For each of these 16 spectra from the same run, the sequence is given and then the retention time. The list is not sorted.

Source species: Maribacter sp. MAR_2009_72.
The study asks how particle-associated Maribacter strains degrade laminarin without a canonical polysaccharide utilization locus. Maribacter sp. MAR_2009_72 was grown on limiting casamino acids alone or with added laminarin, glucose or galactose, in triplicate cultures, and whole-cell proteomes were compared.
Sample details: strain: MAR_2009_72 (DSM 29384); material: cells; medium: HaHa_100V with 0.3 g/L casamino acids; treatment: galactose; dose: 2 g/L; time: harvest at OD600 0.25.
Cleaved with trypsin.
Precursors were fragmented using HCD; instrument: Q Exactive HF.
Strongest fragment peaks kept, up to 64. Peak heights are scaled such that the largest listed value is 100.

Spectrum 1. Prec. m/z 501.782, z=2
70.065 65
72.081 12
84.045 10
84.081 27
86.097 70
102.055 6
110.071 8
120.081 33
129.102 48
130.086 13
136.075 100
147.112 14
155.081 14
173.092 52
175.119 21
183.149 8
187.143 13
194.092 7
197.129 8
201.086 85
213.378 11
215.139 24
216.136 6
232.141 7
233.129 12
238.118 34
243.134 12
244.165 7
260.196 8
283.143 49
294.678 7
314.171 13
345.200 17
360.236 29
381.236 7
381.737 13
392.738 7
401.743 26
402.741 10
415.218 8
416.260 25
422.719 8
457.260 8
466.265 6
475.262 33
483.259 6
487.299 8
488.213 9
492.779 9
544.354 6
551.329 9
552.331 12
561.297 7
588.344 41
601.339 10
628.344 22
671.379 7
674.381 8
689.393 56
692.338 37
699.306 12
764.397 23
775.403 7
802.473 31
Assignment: AELTLDGRK (99%)
Peak assignments:
  147.11 y1
  360.24 y3
  475.26 y4
  588.34 y5
  294.68 y5²⁺
  689.39 y6
  345.20 y6²⁺
  802.47 y7
  401.74 y7²⁺
  466.27 y8²⁺
  201.09 b2
  314.17 b3
  415.22 b4
  129.10 y1-H2O
  130.09 y1-NH3
  671.38 y6-H2O
  392.74 y7-H2O²⁺
  173.09 a2
  492.78 precursor-H2O²⁺
  187.14 internal LT-CO
  197.13 internal LT-H2O
  215.14 internal LT
  243.13 internal EL
  84.05 imm. E-H2O
  84.08 imm. K-NH3
  86.10 imm. L/I
  102.06 imm. E
tR = 23.7 min

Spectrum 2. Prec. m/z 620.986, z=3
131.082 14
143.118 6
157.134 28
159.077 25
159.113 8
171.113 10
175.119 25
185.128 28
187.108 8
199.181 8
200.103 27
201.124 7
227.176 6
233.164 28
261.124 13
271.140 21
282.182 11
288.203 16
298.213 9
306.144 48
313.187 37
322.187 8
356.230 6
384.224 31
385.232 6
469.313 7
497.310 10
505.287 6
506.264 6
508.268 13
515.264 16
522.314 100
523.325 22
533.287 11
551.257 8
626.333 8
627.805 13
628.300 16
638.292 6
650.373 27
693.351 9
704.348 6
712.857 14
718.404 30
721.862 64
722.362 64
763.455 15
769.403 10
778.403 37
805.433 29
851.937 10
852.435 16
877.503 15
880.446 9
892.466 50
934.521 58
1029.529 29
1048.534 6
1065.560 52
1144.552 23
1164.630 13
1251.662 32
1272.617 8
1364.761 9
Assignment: TGFIGLQDHSSPIWFR (99%)
Peak assignments:
  175.12 y1
  322.19 y2
  508.27 y3
  718.40 y5
  805.43 y6
  892.47 y7
  1029.53 y8
  515.26 y8²⁺
  1144.55 y9
  1272.62 y10
  693.35 y11²⁺
  721.86 y12²⁺
  778.40 y13²⁺
  851.94 y14²⁺
  880.45 y15²⁺
  159.08 b2
  306.14 b3
  506.26 y8-H2O²⁺
  627.81 y10-H2O²⁺
  628.30 y10-NH3²⁺
  712.86 y12-H2O²⁺
  769.40 y13-H2O²⁺
  131.08 a2
  722.36 y12²⁺ isotope
  852.44 y14²⁺ isotope
Looks chimeric with: IAQAIISVMGNLQPHLR, 3+, precursor 621.02. Ions: b2 185.13, y2 288.20, b3 313.19, b4 384.22, b5 497.31, y4 522.31, y5 650.37, y6 763.46, y7 877.50, y8 934.52, y9 1065.56, y10 1164.63, y11 1251.66
tR = 64.0 min

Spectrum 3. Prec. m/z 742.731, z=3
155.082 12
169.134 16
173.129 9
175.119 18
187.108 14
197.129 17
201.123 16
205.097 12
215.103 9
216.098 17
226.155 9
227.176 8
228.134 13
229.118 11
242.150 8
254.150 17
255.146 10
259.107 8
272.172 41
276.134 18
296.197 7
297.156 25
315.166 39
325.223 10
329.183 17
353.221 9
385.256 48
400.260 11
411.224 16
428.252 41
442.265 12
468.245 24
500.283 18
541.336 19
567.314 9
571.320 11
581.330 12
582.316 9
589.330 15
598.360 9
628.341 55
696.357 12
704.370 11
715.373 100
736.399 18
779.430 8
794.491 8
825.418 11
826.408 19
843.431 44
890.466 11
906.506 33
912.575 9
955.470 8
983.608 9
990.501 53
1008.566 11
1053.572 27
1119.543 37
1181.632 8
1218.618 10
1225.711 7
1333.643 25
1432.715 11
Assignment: VSQIIGPVVDVEFQSGADLPR (99%)
Peak assignments:
  175.12 y1
  272.17 y2
  385.26 y3
  500.28 y4
  571.32 y5
  628.34 y6
  715.37 y7
  843.43 y8
  990.50 y9
  1119.54 y10
  1218.62 y11
  1333.64 y12
  1432.72 y13
  187.11 b2
  315.17 b3
  428.25 b4
  541.34 b5
  598.36 b6
  1008.57 b10
  255.15 y2-NH3
  825.42 y8-H2O
  826.41 y8-NH3
  297.16 b3-H2O
  411.22 b4-NH3
  581.33 b6-NH3
  155.08 internal GP
  169.13 internal PV-CO
  197.13 internal PV
  201.12 internal VE-CO
  215.10 internal VD
  216.10 internal SQ
  227.18 internal II
  229.12 internal VE
  242.15 internal QI
  254.15 internal GPV
  276.13 internal FQ
  296.20 internal PVV
  329.18 internal SQI
  353.22 internal GPVV
  442.27 internal SQII
tR = 69.6 min

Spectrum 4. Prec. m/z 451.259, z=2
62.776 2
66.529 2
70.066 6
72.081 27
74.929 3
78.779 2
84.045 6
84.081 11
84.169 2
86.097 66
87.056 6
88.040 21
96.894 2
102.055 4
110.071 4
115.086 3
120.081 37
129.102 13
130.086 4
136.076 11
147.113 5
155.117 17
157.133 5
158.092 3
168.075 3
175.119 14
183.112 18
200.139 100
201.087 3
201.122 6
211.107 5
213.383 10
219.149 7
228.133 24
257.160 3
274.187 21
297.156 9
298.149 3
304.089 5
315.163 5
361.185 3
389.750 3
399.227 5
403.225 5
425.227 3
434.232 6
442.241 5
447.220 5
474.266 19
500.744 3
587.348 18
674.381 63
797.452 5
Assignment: NLSLAEVR (99%)
Peak assignments:
  175.12 y1
  274.19 y2
  403.23 y3
  474.27 y4
  587.35 y5
  674.38 y6
  228.13 b2
  315.16 b3
  158.09 y1-NH3
  257.16 y2-NH3
  211.11 b2-NH3
  297.16 b3-H2O
  87.06 a1
  200.14 a2
  183.11 internal LS-H2O
  201.09 internal AE
  201.12 internal LS
  72.08 imm. V
  84.05 imm. E-H2O
  86.10 imm. L/I
  102.06 imm. E
tR = 36.7 min

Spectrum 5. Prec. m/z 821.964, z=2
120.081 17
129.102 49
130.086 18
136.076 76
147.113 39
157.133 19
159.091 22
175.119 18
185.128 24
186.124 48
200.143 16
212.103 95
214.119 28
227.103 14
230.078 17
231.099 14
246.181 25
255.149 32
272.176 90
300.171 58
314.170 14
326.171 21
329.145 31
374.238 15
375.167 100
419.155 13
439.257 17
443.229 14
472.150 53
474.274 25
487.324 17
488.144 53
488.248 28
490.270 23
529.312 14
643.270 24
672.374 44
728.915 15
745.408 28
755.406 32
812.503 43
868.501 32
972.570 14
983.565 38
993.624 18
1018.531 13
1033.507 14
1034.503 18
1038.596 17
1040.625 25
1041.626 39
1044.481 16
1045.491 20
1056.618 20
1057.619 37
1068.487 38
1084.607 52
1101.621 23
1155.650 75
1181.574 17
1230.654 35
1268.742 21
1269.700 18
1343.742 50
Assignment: WLLEEEEKVIQVK (90%)
Peak assignments:
  147.11 y1
  246.18 y2
  374.24 y3
  487.32 y4
  972.57 y8
  1101.62 y9
  1230.65 y10
  1343.74 y11
  672.37 y11²⁺
  728.92 y12²⁺
  300.17 b2
  129.10 y1-H2O
  130.09 y1-NH3
  272.18 a2
  159.09 imm. W
tR = 60.2 min

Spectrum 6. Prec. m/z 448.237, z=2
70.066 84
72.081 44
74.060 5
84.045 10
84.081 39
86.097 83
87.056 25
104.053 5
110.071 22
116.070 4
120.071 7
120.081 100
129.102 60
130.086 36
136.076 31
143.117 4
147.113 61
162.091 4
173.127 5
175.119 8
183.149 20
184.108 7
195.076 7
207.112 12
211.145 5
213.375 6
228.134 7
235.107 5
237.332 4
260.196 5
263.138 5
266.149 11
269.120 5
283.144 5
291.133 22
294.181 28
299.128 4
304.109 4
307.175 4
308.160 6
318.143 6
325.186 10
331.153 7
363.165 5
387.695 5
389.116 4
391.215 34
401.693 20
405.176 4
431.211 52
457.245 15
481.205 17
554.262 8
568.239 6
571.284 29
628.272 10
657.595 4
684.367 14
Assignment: NPINYFK (99%)
Peak assignments:
  147.11 y1
  294.18 y2
  457.25 y3
  571.28 y4
  684.37 y5
  391.22 y6²⁺
  325.19 b3
  129.10 y1-H2O
  130.09 y1-NH3
  554.26 y4-NH3
  195.08 b2-NH3
  307.18 b3-H2O
  308.16 b3-NH3
  87.06 a1
  184.11 a2
  183.15 internal PI-CO
  211.15 internal PI
  228.13 internal IN
  70.07 imm. P
  84.08 imm. K-NH3
  86.10 imm. L/I
  120.08 imm. F
  136.08 imm. Y
tR = 37.8 min

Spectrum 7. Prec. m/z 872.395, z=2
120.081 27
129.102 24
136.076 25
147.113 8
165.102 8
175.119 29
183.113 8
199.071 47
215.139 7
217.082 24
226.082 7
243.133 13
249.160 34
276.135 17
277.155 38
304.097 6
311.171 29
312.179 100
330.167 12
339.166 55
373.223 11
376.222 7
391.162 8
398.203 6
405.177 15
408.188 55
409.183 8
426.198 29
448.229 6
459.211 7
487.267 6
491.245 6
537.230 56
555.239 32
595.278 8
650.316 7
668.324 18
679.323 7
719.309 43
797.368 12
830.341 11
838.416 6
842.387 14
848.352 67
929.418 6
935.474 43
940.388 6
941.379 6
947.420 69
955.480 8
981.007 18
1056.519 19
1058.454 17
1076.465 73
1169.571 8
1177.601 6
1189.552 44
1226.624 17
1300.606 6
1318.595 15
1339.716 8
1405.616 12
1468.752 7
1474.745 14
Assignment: (-17.03)-QNLSELEVEYEDHR (99%)
Peak assignments:
  175.12 y1
  312.18 y2
  719.31 y5
  848.35 y6
  947.42 y7
  1076.47 y8
  1189.55 y9
  595.28 y9²⁺
  1318.60 y10
  1405.62 y11
  226.08 b2
  339.17 b3
  426.20 b4
  555.24 b5
  668.32 b6
  797.37 b7
  830.34 y6-H2O
  929.42 y7-H2O
  1058.45 y8-H2O
  408.19 b4-H2O
  537.23 b5-H2O
  650.32 b6-H2O
  311.17 a3
  398.20 a4
  199.07 internal SE-H2O
  215.14 internal EL-CO
  217.08 internal SE
  243.13 internal EL
  330.17 internal LSE
  459.21 internal SELE
  136.08 imm. Y
Looks chimeric with: FQELGITIYSTGGTEK, 2+, precursor 872.44. Ions: y1 147.11, b2 276.14, b3 405.18, y5 491.25, y7 679.32, y8 842.39, y10 1056.52, y12 1226.62, y13 1339.72, y14 1468.75
tR = 60.0 min

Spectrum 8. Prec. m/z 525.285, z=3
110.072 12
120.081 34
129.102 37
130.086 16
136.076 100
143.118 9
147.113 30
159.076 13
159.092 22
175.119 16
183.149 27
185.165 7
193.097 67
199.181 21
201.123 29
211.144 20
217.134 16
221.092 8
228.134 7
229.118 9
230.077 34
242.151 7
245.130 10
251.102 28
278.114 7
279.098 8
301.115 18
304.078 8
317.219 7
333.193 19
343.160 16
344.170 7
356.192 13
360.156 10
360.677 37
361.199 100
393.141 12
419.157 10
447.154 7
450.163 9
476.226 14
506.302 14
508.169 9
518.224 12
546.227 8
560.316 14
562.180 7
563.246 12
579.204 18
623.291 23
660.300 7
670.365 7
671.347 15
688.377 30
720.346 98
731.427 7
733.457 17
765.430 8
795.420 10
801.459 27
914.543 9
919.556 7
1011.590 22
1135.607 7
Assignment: GYNDLPLLQNLWK (99%)
Peak assignments:
  147.11 y1
  333.19 y2
  560.32 y4
  688.38 y5
  801.46 y6
  914.54 y7
  1011.59 y8
  506.30 y8²⁺
  221.09 b2
  450.16 b4
  563.25 b5
  660.30 b6
  129.10 y1-H2O
  130.09 y1-NH3
  671.35 y5-NH3
  546.23 b5-NH3
  193.10 a2
  343.16 internal NDL
  356.19 internal LQN
  136.08 imm. Y
  159.09 imm. W
Looks chimeric with: DYNDAYLPFDWR, 3+, precursor 525.57. Ions: y1 175.12, b2 279.10, y2 361.20, b3 393.14, y3 476.23, b4 508.17, b5 579.20, y4 623.29, y5 720.35
tR = 79.3 min

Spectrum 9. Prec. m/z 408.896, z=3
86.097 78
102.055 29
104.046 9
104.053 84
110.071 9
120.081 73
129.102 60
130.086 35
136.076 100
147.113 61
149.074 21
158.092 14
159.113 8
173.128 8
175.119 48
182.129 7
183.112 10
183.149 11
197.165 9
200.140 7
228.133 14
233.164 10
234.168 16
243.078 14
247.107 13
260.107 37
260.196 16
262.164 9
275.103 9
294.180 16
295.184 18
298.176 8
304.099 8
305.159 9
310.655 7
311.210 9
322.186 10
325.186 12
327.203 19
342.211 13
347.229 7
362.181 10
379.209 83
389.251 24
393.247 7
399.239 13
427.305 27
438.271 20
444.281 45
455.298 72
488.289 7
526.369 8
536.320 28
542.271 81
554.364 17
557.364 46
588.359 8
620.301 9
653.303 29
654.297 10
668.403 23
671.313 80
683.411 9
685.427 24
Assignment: KVNLVEYGFR (99%)
Peak assignments:
  175.12 y1
  322.19 y2
  379.21 y3
  542.27 y4
  671.31 y5
  342.21 b3
  455.30 b4
  554.36 b5
  683.41 b6
  158.09 y1-NH3
  305.16 y2-NH3
  362.18 y3-NH3
  653.30 y5-H2O
  654.30 y5-NH3
  325.19 b3-NH3
  438.27 b4-NH3
  427.31 a4
  526.37 a5
  200.14 internal NL-CO
  228.13 internal NL
  327.20 internal VNL
  86.10 imm. L/I
  102.06 imm. E
  120.08 imm. F
  136.08 imm. Y
tR = 40.3 min

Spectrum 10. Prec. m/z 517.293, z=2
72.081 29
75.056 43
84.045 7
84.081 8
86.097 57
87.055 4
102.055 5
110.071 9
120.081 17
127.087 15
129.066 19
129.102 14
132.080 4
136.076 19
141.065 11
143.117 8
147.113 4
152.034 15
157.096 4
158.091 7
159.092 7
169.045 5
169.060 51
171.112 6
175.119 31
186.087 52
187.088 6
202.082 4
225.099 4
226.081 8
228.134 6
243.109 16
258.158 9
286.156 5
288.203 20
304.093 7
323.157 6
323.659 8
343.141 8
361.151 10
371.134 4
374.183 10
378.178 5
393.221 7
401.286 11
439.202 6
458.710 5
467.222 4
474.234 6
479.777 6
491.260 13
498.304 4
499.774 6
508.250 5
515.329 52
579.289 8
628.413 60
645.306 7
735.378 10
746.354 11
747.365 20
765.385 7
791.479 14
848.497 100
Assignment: GQGYINILR (99%)
Peak assignments:
  175.12 y1
  288.20 y2
  401.29 y3
  515.33 y4
  628.41 y5
  791.48 y6
  848.50 y7
  186.09 b2
  243.11 b3
  498.30 y4-NH3
  169.06 b2-NH3
  225.10 b3-H2O
  226.08 b3-NH3
  158.09 a2
  228.13 internal IN
  84.05 imm. Q-NH3
  86.10 imm. L/I
  87.06 imm. N
  136.08 imm. Y
tR = 45.3 min

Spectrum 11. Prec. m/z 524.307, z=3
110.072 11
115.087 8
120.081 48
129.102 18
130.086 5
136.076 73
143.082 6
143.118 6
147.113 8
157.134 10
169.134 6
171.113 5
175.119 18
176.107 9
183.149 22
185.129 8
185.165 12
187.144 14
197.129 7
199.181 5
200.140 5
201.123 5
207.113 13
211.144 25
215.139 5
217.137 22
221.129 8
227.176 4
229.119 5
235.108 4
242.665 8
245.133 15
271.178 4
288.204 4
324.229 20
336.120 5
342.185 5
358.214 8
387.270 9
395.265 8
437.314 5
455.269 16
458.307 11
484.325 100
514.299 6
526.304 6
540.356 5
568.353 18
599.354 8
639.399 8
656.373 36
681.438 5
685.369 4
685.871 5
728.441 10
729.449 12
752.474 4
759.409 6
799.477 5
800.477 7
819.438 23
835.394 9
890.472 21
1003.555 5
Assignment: MILPIIAYGDPVLR (99%)
Peak assignments:
  175.12 y1
  288.20 y2
  387.27 y3
  484.33 y4
  242.67 y4²⁺
  599.35 y5
  656.37 y6
  819.44 y7
  890.47 y8
  1003.56 y9
  245.13 b2
  358.21 b3
  455.27 b4
  568.35 b5
  681.44 b6
  752.47 b7
  271.18 y2-NH3
  217.14 a2
  540.36 a5
  157.13 internal IA-CO
  169.13 internal PV-CO
  183.15 internal LP-CO
  185.13 internal IA
  197.13 internal PV
  199.18 internal IL-CO
  207.11 internal AY-CO
  211.14 internal LP
  227.18 internal IL
  235.11 internal AY
  324.23 internal ILP
  336.12 internal YGD
  395.27 internal PIIA
  437.31 internal ILPI
  136.08 imm. Y
tR = 77.0 min

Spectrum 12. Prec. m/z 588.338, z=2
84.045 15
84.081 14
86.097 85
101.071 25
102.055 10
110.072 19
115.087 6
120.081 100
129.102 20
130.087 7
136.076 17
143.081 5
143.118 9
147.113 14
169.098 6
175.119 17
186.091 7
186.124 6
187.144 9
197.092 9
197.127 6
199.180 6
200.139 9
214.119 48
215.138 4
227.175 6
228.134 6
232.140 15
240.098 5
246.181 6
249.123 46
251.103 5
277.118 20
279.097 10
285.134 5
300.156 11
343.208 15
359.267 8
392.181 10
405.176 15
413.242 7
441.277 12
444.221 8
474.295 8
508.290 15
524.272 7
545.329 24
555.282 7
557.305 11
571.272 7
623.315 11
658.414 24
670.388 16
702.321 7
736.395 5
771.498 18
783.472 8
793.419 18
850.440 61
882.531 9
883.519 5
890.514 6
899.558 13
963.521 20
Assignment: FEQLIADLVK (99%)
Peak assignments:
  147.11 y1
  246.18 y2
  359.27 y3
  474.30 y4
  545.33 y5
  658.41 y6
  771.50 y7
  899.56 y8
  277.12 b2
  405.18 b3
  129.10 y1-H2O
  130.09 y1-NH3
  882.53 y8-NH3
  441.28 y8-H2O²⁺
  249.12 a2
  199.18 internal LI-CO
  227.18 internal LI
  300.16 internal IAD
  413.24 internal LIAD
  84.05 imm. E-H2O
  84.08 imm. K-NH3
  86.10 imm. L/I
  101.07 imm. Q
  102.06 imm. E
  120.08 imm. F
Looks chimeric with: VNIGGLDFSVR, 2+, precursor 588.82. Ions: y1 175.12, b2 214.12, y4 508.29, y5 623.32, y6 736.40, y7 793.42, y8 850.44, y9 963.52
tR = 64.3 min

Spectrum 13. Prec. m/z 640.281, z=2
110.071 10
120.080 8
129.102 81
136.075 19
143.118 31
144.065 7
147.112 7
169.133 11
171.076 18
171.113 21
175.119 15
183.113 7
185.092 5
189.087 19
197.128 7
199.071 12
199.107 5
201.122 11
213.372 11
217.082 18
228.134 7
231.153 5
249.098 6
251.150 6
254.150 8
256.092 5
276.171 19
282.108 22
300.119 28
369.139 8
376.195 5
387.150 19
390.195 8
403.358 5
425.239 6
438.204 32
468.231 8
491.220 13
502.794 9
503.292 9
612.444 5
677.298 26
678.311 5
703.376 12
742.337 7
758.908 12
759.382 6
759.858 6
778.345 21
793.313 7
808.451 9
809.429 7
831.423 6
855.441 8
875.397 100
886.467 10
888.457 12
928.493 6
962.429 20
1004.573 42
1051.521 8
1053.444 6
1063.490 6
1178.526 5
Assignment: DTTSPTWDNSR (99%)
Peak assignments:
  175.12 y1
  376.20 y3
  491.22 y4
  677.30 y5
  778.35 y6
  875.40 y7
  438.20 y7²⁺
  962.43 y8
  1063.49 y9
  217.08 b2
  199.07 b2-H2O
  300.12 b3-H2O
  387.15 b4-H2O
  189.09 a2
tR = 32.3 min

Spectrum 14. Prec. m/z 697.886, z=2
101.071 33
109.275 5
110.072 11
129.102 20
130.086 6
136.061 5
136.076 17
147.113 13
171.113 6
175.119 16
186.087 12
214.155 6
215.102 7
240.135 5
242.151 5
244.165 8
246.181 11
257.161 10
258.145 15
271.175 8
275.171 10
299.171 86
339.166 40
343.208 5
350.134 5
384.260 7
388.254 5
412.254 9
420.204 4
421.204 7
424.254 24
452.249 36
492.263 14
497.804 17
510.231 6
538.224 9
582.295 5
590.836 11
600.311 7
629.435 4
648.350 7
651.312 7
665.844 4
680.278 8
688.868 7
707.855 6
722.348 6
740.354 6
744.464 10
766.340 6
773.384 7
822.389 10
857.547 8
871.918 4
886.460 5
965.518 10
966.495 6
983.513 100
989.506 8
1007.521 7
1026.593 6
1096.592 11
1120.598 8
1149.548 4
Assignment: VDADHIDKLIQK (99%)
Peak assignments:
  147.11 y1
  275.17 y2
  388.25 y3
  629.44 y5
  744.46 y6
  857.55 y7
  497.80 y8²⁺
  590.84 y10²⁺
  648.35 y11²⁺
  215.10 b2
  538.22 b5
  651.31 b6
  766.34 b7
  1007.52 b9
  1120.60 b10
  129.10 y1-H2O
  130.09 y1-NH3
  257.16 y2-H2O
  989.51 b9-H2O
  258.15 a3
  510.23 a5
  688.87 precursor-H2O²⁺
  101.07 imm. Q
  110.07 imm. H
tR = 37.2 min

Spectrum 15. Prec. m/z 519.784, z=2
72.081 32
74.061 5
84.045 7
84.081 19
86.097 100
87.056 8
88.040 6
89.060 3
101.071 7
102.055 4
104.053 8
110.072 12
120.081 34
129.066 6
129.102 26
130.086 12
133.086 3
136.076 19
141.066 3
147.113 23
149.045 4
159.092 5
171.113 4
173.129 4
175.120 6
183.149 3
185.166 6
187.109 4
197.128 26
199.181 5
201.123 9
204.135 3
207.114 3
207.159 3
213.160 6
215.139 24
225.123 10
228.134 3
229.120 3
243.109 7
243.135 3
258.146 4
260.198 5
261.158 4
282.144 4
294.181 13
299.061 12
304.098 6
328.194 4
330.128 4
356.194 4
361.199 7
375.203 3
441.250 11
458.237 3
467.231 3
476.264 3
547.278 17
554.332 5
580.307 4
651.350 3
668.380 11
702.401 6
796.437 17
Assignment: ELGANLFFK (99%)
Peak assignments:
  147.11 y1
  294.18 y2
  441.25 y3
  554.33 y4
  668.38 y5
  796.44 y7
  243.14 b2
  129.10 y1-H2O
  130.09 y1-NH3
  651.35 y5-NH3
  225.12 b2-H2O
  282.14 b3-H2O
  467.23 b5-H2O
  580.31 b6-H2O
  102.06 a1
  215.14 a2
  101.07 internal GA-CO
  129.07 internal GA
  171.11 internal LG
  228.13 internal NL
  243.11 internal GAN
  261.16 internal LF
  356.19 internal LGAN
  375.20 internal NLF
  84.05 imm. E-H2O
  84.08 imm. K-NH3
  86.10 imm. L/I
  87.06 imm. N
  120.08 imm. F
tR = 62.1 min

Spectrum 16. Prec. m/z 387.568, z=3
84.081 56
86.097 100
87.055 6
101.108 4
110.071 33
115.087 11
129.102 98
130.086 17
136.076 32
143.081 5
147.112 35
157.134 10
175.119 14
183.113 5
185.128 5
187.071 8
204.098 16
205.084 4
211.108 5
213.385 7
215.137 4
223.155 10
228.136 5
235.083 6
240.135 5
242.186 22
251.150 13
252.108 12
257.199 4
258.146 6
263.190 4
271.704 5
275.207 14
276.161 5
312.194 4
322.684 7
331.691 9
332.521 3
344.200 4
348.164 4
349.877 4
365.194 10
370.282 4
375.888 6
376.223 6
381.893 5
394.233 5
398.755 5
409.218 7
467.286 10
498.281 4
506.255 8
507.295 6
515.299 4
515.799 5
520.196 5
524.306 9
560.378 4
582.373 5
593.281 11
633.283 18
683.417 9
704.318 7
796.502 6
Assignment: INHLTGHLKK (99%)
Peak assignments:
  147.11 y1
  275.21 y2
  582.37 y5
  683.42 y6
  796.50 y7
  398.76 y7²⁺
  467.29 y8²⁺
  524.31 y9²⁺
  228.14 b2
  365.19 b3
  129.10 y1-H2O
  130.09 y1-NH3
  257.20 y2-H2O
  370.28 y3-H2O
  515.30 y9-H2O²⁺
  515.80 y9-NH3²⁺
  211.11 b2-NH3
  348.16 b3-NH3
  381.89 precursor-NH3³⁺
  409.22 internal HLTG
  84.08 imm. K-NH3
  86.10 imm. L/I
  87.06 imm. N
  101.11 imm. K
  110.07 imm. H
tR = 10.9 min